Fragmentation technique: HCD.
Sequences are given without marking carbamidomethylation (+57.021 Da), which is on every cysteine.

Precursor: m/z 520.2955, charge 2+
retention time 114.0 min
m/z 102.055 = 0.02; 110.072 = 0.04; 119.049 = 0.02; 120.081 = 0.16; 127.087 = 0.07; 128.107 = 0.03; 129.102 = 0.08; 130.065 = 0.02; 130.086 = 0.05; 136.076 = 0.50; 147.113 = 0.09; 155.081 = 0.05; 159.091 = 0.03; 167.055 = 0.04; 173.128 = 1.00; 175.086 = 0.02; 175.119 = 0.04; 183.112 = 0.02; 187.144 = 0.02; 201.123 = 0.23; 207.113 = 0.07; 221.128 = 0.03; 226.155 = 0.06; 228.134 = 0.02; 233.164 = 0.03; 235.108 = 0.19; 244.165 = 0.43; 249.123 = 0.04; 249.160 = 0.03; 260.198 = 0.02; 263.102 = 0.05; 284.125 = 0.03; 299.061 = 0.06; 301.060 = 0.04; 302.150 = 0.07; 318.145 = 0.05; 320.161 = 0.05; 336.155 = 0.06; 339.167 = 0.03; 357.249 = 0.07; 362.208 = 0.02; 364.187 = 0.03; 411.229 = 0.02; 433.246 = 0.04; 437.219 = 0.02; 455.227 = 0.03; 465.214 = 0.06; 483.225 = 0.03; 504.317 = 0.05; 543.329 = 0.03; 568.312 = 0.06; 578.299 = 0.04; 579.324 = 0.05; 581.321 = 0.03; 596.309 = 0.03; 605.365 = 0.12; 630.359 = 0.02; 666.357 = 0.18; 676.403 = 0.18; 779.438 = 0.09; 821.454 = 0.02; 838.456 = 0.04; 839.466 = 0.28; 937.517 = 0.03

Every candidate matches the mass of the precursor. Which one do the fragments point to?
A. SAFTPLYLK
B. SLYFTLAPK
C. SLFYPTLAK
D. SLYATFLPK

D, SLYATFLPK.

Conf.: 99%
Peak assignments: 120.08 -> imm(F), 129.10 -> y1-H2O, 130.09 -> y1-NH3, 136.08 -> imm(Y), 147.11 -> y1, 173.13 -> a2, 183.11 -> b2-H2O, 201.12 -> b2, 207.11 -> internal YA-CO, 221.13 -> internal TF-CO, 226.16 -> y2-H2O, 235.11 -> internal YA, 244.17 -> y2, 249.12 -> internal TF, 302.15 -> internal ATF-H2O, 318.15 -> internal YAT-H2O, 320.16 -> internal ATF, 336.16 -> internal YAT, 357.25 -> y3, 362.21 -> internal TFL, 364.19 -> b3, 411.23 -> y7-H2O++, 433.25 -> internal ATFL, 483.23 -> internal YATF, 504.32 -> y4, 605.37 -> y5, 676.40 -> y6, 821.45 -> y7-H2O, 839.47 -> y7